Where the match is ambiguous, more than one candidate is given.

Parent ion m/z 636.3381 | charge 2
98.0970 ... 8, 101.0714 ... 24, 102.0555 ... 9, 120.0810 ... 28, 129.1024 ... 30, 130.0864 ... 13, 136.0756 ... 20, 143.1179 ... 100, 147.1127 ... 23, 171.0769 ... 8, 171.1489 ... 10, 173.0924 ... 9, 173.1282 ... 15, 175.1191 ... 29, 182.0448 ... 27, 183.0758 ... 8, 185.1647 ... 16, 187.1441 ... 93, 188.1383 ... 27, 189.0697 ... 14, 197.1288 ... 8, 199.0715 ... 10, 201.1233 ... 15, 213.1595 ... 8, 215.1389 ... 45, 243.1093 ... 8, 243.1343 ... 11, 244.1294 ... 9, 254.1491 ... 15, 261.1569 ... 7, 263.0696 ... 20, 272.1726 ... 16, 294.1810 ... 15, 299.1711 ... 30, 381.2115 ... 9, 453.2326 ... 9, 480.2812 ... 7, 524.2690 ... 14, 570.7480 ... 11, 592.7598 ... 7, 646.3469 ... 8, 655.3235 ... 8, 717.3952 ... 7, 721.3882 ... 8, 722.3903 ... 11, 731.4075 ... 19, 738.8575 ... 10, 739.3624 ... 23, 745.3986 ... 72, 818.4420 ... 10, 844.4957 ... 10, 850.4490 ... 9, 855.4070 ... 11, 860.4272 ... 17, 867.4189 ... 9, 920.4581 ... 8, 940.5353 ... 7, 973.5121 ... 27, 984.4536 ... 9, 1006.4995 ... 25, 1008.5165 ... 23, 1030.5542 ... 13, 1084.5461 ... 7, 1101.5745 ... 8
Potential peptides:
1. (+57.02)-LQLDPTFQPR (90%)
PTMs: carbamidomethylation on the N-terminus
Calculated monoisotopic mass: 1270.6670 Da
Precursor error: -4.2 ppm
Cleavages seen: 6 of 9
Order taken from the database: P5-Q8
Peak labels:
98.0970 ... 8 ?, 101.0714 ... 24 imm Q, 102.0555 ... 9 ?, 120.0810 ... 28 imm F, 129.1024 ... 30 ?, 130.0864 ... 13 ?, 136.0756 ... 20 ?, 143.1179 ... 100 a1, 147.1127 ... 23 ?, 171.0769 ... 8 ?, 171.1489 ... 10 ?, 173.0924 ... 9 ?, 173.1282 ... 15 ?, 175.1191 ... 29 y1, 182.0448 ... 27 ?, 183.0758 ... 8 ?, 185.1647 ... 16 ?, 187.1441 ... 93 ?, 188.1383 ... 27 ?, 189.0697 ... 14 ?, 197.1288 ... 8 ?, 199.0715 ... 10 ?, 201.1233 ... 15 ?, 213.1595 ... 8 ?, 215.1389 ... 45 ?, 243.1093 ... 8 ?, 243.1343 ... 11 ?, 244.1294 ... 9 ?, 254.1491 ... 15 ?, 261.1569 ... 7 ?, 263.0696 ... 20 ?, 272.1726 ... 16 y2, 294.1810 ... 15 ?, 299.1711 ... 30 b2, 381.2115 ... 9 ?, 453.2326 ... 9 ?, 480.2812 ... 7 ?, 524.2690 ... 14 ?, 570.7480 ... 11 ?, 592.7598 ... 7 ?, 646.3469 ... 8 ?, 655.3235 ... 8 ?, 717.3952 ... 7 ?, 721.3882 ... 8 ?, 722.3903 ... 11 ?, 731.4075 ... 19 ?, 738.8575 ... 10 ?, 739.3624 ... 23 ?, 745.3986 ... 72 y6, 818.4420 ... 10 ?, 844.4957 ... 10 ?, 850.4490 ... 9 ?, 855.4070 ... 11 ?, 860.4272 ... 17 y7, 867.4189 ... 9 ?, 920.4581 ... 8 ?, 940.5353 ... 7 ?, 973.5121 ... 27 y8, 984.4536 ... 9 ?, 1006.4995 ... 25 ?, 1008.5165 ... 23 ?, 1030.5542 ... 13 ?, 1084.5461 ... 7 y9-NH3, 1101.5745 ... 8 y9

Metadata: Sample details: organism: Synechococcus; treatment: cyanophage infection. Enzyme: trypsin. Acquired on Q Exactive with HCD.